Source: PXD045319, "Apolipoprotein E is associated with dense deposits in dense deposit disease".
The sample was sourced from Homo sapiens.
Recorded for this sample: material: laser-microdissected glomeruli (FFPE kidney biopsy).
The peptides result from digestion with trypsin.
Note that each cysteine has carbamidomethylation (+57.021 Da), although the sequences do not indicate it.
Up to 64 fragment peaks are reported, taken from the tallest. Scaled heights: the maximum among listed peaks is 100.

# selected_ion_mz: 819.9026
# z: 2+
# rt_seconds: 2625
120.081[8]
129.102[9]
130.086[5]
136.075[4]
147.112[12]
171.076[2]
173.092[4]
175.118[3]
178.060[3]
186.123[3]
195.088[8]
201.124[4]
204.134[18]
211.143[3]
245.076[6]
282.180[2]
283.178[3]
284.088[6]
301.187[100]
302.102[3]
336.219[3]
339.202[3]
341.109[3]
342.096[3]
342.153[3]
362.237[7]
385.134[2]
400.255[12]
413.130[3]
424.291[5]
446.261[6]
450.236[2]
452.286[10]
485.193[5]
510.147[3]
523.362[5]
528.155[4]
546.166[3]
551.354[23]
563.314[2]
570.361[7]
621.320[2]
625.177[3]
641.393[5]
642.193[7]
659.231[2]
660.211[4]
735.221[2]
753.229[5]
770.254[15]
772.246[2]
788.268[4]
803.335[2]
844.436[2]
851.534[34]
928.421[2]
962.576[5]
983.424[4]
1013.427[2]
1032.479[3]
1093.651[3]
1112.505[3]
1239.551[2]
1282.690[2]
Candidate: EGDEDNQPLAGLVPGK (prob. 99%)
Modifications: none | Formula: C69H111N19O27 | Intensity explained: 70% | Bond coverage: 10 of 15 | From protein: Protein PALS1 (PALS1, Q8N3R9) | Taxon: Homo sapiens | Measured neutral mass: 1637.791 Da | Order taken from the database: E1-D3, E4-D5, P8-L9, G11-L12
Matched peaks:
301.187 y3
851.534 y9
551.354 internal PLAGLV
204.134 y2
770.254 b7-18
400.255 y4
147.112 y1
452.286 internal PLAGL
129.102 y1-18
642.193 b6-18
570.361 y6
284.088 b3-18
245.076 internal DE
130.086 y1-17
641.393 y7
528.155 b5-18
788.268 b7
660.211 b6
413.130 b4-18
283.178 y3-18
302.102 b3
339.202 internal QPL
211.143 internal PL
546.166 b5
186.123 y2-18
282.180 internal PLA
1239.551 b12